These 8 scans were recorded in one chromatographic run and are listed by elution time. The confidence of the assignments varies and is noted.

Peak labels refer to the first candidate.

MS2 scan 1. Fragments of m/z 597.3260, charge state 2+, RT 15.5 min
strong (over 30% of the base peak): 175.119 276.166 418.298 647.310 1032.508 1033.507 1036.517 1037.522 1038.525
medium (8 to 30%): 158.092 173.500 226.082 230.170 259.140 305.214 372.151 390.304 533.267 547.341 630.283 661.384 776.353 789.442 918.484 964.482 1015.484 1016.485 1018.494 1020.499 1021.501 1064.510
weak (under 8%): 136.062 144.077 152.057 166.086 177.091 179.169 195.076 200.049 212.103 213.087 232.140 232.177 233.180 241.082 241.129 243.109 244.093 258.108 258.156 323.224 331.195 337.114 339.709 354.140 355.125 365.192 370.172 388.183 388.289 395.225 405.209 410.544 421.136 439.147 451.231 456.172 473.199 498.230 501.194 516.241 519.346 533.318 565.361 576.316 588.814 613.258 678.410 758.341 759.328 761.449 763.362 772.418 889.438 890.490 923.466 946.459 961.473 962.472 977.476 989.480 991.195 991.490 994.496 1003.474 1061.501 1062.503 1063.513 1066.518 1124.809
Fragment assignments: y1 +R (175.119), y2 +T (276.166), y3 +E (405.209), y4 +Q (533.267), y5 +N (647.310), y6 +E (776.353), b1 +[TMTpro]-L (418.298), b2 +E (547.341), b3 +N (661.384), b4 +Q (789.442), b5 +E (918.484), y1-NH3 (158.092), y2-H2O (258.156), y2-NH3 (259.140), y3-NH3 (388.183), y4-NH3 (516.241), y5-NH3 (630.283), y6-H2O (758.341), y6-NH3 (759.328), b4-NH3 (772.418), a1 (390.304), a2 (519.346), a4 (761.449), a5 (890.490), p-NH3++ (588.814), ENQ-H2O internal (354.140), ENQ internal (372.151), NQET internal (473.199), ENQE internal (501.194), cleaved tag (305.214)
What it could be:
#1 [TMTpro]-LENQETR, 99%
Matched intensity: 38%

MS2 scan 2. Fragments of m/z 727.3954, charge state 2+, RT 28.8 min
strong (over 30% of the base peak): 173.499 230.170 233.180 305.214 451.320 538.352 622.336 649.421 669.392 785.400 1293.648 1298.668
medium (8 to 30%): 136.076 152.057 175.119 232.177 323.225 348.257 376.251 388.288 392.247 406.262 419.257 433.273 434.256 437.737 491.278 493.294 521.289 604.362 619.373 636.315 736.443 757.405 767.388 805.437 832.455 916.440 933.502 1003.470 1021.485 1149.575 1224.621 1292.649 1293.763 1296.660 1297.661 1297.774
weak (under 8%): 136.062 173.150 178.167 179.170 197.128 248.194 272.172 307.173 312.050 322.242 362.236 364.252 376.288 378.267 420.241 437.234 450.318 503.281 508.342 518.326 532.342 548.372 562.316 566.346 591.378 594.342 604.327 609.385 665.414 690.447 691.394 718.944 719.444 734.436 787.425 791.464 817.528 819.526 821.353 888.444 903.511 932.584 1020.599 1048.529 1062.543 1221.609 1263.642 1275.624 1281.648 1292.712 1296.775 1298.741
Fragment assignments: y1 +K[TMTpro] (451.320), y2 +S (538.352), y3 +M (669.392), y4 +Y (832.455), y5 +T (933.502), b1 +[TMTpro]-E (434.256), b2 +S (521.289), b3 +T (622.336), b4 +Y (785.400), b5 +M (916.440), b6 +S (1003.470), b2-H2O (503.281), b3-H2O (604.327), b4-H2O (767.388), a1 (406.262), a2 (493.294), a3 (594.342), a4 (757.405), a5 (888.444), imm(Y) (136.076), cleaved tag (305.214)
What it could be:
#1 [TMTpro]-ESTYMSK[TMTpro], 30%
#2 [TMTpro]-ESTYSMK[TMTpro], 10%

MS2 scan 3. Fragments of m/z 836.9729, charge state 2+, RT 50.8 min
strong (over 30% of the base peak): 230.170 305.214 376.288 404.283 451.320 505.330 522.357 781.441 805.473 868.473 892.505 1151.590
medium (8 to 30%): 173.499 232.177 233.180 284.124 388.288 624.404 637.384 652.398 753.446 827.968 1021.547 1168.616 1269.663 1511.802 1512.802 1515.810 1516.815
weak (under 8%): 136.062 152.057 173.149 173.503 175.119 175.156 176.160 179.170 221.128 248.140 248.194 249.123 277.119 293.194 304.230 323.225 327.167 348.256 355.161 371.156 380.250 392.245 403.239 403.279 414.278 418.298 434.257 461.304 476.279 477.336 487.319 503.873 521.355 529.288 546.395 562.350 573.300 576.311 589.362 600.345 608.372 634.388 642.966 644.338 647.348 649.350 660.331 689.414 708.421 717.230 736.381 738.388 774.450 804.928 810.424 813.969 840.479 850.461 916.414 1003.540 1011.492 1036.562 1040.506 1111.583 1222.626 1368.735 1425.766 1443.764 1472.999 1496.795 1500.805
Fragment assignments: y1 +K[TMTpro] (451.320), y2 +A (522.357), y8 (1168.616), b1 +[TMTpro]-S (392.245), b2 +I (505.330), b3 +F (652.398), b4 +T (753.446), b5 +S (840.479), b8 +HSS (1151.590), b8++ (576.311), b9 +A (1222.626), y7-H2O (1003.540), b2-H2O (487.319), b3-H2O (634.388), a2 (477.336), a3 (624.404), p-H2O++ (827.968), cleaved tag (305.214)
What it could be:
#1 [TMTpro]-SIFTSHSSAK[TMTpro], 45%

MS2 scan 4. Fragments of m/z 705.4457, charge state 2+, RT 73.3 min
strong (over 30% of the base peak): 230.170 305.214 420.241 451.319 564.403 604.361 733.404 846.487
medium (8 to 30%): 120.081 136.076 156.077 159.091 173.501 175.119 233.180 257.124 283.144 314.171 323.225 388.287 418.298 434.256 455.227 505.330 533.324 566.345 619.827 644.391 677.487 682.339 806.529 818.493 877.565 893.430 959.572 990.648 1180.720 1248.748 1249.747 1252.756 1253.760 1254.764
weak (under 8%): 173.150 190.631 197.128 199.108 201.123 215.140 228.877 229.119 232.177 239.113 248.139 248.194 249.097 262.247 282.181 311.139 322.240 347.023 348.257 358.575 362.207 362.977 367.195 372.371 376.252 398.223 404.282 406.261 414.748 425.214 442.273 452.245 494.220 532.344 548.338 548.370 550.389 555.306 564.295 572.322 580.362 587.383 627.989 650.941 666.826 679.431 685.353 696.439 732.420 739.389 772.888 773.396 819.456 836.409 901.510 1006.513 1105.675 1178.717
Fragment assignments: y1 +K[TMTpro] (451.319), y2 +I (564.403), y3 +I (677.487), y4 +E (806.529), y5 +A (877.565), y6 +I (990.648), b1 +[TMTpro]-D (420.241), b2 +I (533.324), b3 +A (604.361), b4 +E (733.404), b5 +I (846.487), b6 +I (959.572), a2 (505.330), a5 (818.493), p-H2O++ (696.439), IAE internal (314.171), cleaved tag (305.214)
What it could be:
#1 [TMTpro]-DIAEIIK[TMTpro], 85%
Matched intensity: 46%

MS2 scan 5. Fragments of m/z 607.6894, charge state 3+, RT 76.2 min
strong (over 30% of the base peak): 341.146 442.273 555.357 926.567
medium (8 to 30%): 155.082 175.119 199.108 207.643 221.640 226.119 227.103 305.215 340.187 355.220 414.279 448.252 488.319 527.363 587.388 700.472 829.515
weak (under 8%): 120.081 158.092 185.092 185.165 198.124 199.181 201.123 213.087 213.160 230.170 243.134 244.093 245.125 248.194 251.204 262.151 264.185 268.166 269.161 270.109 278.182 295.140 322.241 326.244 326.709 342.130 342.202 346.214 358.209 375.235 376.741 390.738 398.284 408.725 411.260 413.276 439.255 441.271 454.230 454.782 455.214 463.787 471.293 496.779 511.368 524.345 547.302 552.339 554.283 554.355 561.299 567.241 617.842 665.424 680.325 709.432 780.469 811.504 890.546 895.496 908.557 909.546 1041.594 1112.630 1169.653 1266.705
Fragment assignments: y1 +R (175.119), y2 +S (262.151), y3 +L (375.235), y4 +L (488.319), y5 +V (587.388), y6 +L (700.472), y7 +E (829.515), y8 +P (926.567), y8++ (463.787), y9 +D (1041.594), y10 +A (1112.630), y11 +G (1169.653), y12 +P (1266.705), b1 +[TMTpro]-H (442.273), b1++ (221.640), b2 +L (555.357), b2++ (278.182), b3++ +P (326.709), b4 +G (709.432), b4++ (355.220), b5 +A (780.469), b5++ (390.738), b6 +D (895.496), b6++ (448.252), b7++ +P (496.779), b8++ +E (561.299), b9++ +L (617.842), y1-NH3 (158.092), y2-NH3 (245.125), y3-NH3 (358.209), y4-NH3 (471.293), y7-H2O (811.504), y8-H2O (908.557), y8-NH3 (909.546), y8-H2O++ (454.782), b4-H2O++ (346.214), a1 (414.279), a2 (527.363), PG internal (155.082), DP-CO internal (185.092), LV-CO internal (185.165), PE-CO internal (199.108), LS internal (201.123), DP internal (213.087), LV internal (213.160), PGA internal (226.119), PE internal (227.103), EL internal (243.134), GAD internal (244.093), LPG internal (268.166), LVL internal (326.244), PEL internal (340.187), PGAD internal (341.146), DPE internal (342.130), ELV internal (342.202), VLLS internal (413.276), PELV internal (439.255), DPEL internal (455.214), PELVL internal (552.339), PGADPE internal (567.241), PELVLL internal (665.424), cleaved tag (305.215)
What it could be:
#1 [TMTpro]-HLPGADPELVLLSR, 99%
Matched intensity: 91%

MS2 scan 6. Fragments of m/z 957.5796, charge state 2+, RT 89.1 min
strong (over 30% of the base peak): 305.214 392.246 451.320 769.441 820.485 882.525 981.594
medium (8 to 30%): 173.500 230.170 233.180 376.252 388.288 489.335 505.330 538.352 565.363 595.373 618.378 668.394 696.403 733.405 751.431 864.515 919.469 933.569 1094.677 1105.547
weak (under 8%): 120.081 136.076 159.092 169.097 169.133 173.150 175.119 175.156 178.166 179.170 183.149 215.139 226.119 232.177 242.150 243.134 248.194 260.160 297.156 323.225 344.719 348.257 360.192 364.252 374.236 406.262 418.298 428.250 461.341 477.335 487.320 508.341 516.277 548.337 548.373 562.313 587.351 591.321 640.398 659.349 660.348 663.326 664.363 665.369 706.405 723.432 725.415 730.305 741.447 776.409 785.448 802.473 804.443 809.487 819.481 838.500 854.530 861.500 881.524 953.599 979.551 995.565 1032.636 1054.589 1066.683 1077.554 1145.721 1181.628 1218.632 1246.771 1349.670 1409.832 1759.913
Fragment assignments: y1 +K[TMTpro] (451.320), y2 +S (538.352), y3 +G (595.373), y4 +Q (723.432), y5 +P (820.485), y6 +L (933.569), y7 +V (1032.636), y8 +L (1145.721), y9 +T (1246.771), y10 +Y (1409.832), b1 +[TMTpro]-S (392.246), b2 +L (505.330), b3 +Y (668.394), b4 +T (769.441), b5 +L (882.525), b6 +V (981.594), b7 +L (1094.677), y4-NH3 (706.405), y5-H2O (802.473), b2-H2O (487.320), b4-H2O (751.431), b5-H2O (864.515), a1 (364.252), a2 (477.335), a3 (640.398), a4 (741.447), a5 (854.530), a6 (953.599), a7 (1066.683), TL internal (215.139), PQ internal (226.119), imm(Y) (136.076), cleaved tag (305.214)
What it could be:
#1 [TMTpro]-SLYTLVLPQGSK[TMTpro], 99%
Matched intensity: 60%

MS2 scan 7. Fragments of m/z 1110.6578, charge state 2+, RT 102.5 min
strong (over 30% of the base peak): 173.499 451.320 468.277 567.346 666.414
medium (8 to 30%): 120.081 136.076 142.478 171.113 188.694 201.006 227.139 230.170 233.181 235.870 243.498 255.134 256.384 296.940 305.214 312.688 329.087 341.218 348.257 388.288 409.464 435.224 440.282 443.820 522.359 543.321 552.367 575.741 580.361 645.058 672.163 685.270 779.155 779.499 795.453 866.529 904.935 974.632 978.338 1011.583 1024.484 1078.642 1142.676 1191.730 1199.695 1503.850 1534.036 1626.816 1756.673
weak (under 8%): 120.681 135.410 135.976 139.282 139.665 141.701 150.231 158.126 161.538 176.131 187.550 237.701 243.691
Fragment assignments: y1 +K[TMTpro] (451.320), y2 +E (580.361), y4 +SQ (795.453), y7 +GLL (1078.642), y8 +L (1191.730), b1 +[TMTpro]-Y (468.277), b2 +V (567.346), b3 +V (666.414), b4 +L (779.499), b5 +S (866.529), b7 +YL (1142.676), b8 +G (1199.695), b6-H2O (1011.583), a1 (440.282), imm(Y) (136.076), cleaved tag (305.214)
What it could be:
#1 [TMTpro]-YVVLSYLGLLSQEK[TMTpro], 99%
Matched intensity: 41%

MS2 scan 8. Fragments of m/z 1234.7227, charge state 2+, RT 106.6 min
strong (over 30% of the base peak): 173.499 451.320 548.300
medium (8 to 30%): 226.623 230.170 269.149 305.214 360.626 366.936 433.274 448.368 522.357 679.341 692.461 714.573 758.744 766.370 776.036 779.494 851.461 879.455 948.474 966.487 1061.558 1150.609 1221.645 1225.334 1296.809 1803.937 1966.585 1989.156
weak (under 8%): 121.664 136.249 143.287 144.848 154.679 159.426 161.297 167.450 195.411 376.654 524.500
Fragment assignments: y1 +K[TMTpro] (451.320), y2 +A (522.357), y4 +GL (692.461), y5 +S (779.494), b1 +[TMTpro]-Q (433.274), b2 +D (548.300), b3 +M (679.341), b4 +S (766.370), b5 +I (879.455), b6 +S (966.487), b8 +LA (1150.609), b9 +A (1221.645), b6-H2O (948.474), b7-H2O (1061.558), a5 (851.461), cleaved tag (305.214)
What it could be:
#1 [TMTpro]-QDMSISLAALELLSGLAK[TMTpro], 99%
Matched intensity: 51%

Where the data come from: Taxonomy: Rattus norvegicus. Sample conditions: material: whole brain. Protease used: trypsin. MS/MS on Orbitrap Fusion, fragmentation by HCD.